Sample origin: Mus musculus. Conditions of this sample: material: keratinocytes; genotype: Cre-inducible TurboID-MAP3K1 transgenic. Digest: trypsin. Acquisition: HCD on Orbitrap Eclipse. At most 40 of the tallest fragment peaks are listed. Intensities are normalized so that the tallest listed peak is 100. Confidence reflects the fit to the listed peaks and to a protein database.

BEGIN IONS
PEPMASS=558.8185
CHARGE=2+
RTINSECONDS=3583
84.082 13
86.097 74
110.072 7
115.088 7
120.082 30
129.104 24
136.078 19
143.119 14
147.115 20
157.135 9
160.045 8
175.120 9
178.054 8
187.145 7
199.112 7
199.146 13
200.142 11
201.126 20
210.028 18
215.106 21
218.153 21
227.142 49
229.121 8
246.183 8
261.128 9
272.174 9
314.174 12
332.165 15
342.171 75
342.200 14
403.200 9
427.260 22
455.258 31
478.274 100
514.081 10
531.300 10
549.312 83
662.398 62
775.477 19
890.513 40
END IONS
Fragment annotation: 147.12 y1, 218.15 y2, 478.27 y4, 549.31 y5, 662.40 y6, 775.48 y7, 890.51 y8, 227.14 b2, 342.17 b3, 455.26 b4, 129.10 y1-H2O, 200.14 y2-H2O, 201.13 y2-NH3, 199.15 a2, 314.17 a3, 427.26 a4, 215.11 int. VD, 229.12 int. DL, 261.13 int. PY, 332.17 int. APY, 84.08 K-NH3 immonium, 86.10 L/I immonium, 136.08 Y immonium
Candidate: [Formyl]-VVDLLAPYAK (highly likely)
PTMs: formylation on the N-terminus
Molecular formula: C53H85N11O15
Error: -0.2 ppm
Matched intensity: 81%
Bonds covered: 7 of 9
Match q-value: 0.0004
Protein: ATP synthase F(1) complex catalytic subunit beta, mitochondrial (Atp5f1b, P56480)
Location: 189-198
Precursor neutral mass: 1115.622 Da
Order not fixed by the main ion series: V1-V2, P7-Y8